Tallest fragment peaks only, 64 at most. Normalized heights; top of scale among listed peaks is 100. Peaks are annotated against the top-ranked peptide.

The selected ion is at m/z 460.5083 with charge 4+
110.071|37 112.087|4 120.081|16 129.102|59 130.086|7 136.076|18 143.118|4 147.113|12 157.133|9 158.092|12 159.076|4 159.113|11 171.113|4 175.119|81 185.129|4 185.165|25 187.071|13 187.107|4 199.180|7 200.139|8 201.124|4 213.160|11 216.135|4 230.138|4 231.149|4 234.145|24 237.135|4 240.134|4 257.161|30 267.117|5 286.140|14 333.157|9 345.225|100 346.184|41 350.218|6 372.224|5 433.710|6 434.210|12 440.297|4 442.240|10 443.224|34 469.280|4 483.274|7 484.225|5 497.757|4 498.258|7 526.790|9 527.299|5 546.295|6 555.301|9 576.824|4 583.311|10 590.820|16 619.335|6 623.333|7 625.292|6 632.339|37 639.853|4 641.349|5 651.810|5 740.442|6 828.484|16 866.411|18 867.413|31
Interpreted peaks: immonium H (110.071), immonium R-NH3 (112.087), a2 (157.133), y1-NH3 (158.092), y1 (175.119), b2 (185.129), y4^2+ (230.138), y3 (346.184), b4 (440.297), y4-NH3 (442.240), b9^2+ (483.274), y10-NH3^2+ (497.757), b10^2+ (526.790), b11-H2O^2+ (546.295), b11^2+ (555.301), b12^2+ (590.820), b13-H2O^2+ (632.339), b13^2+ (641.349), b8 (828.484)
Top hit: ALVRPPGHHSGATVLGNR (prob. 99%)
Modified residues: none
Formula: C79H131N29O22
Calculated monoisotopic mass: 1838.0023 Da
Precursor mass error: +0.9 ppm
Cleavages seen: 11 of 17
Precursor neutral mass: 1838.004 Da

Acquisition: Proteolysis was carried out with trypsin. The instrument was Orbitrap Exploris 480, and the fragmentation method was HCD.